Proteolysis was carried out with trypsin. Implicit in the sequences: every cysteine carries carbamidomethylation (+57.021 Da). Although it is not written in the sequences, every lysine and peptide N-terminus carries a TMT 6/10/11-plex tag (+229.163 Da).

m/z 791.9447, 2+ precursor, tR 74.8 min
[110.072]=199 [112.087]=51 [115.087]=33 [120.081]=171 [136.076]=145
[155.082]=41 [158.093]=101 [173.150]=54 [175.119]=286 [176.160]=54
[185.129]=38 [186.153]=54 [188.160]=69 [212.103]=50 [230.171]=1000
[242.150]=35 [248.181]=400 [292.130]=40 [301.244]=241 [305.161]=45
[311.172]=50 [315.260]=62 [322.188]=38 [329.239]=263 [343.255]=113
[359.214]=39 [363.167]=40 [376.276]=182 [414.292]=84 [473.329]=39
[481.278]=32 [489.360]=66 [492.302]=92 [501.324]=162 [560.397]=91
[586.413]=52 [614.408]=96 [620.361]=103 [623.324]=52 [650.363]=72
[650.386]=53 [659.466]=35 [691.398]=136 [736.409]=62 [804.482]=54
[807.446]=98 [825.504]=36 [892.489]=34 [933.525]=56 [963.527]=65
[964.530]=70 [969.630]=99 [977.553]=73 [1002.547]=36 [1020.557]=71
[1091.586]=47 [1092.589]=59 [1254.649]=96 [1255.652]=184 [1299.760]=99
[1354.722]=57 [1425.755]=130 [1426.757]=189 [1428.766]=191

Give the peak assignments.
mz,ion
175.119,y1 +R
322.188,y2 +F
650.363,y5 +SIQ
892.489,y7 +LE
963.527,y8 +A
1091.586,y9 +Q
1254.649,y10 +Y
329.239,b1 +V
492.302,b2 +Y
620.361,b3 +Q
691.398,b4 +A
804.482,b5 +L
933.525,b6 +E
1020.557,b7 +S
158.093,y1-NH3
305.161,y2-NH3
1002.547,b7-H2O
301.244,a1
363.167,internal YQA
112.087,Imm-R-NH3
120.081,Imm-F
136.076,Imm-Y
230.171,cleaved tag
964.530,y8 isotope
1092.589,y9 isotope

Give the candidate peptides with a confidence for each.
VYQALESIQFR, probability 99%

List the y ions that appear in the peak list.
y1, y2, y5, y7, y8, y9 and y10.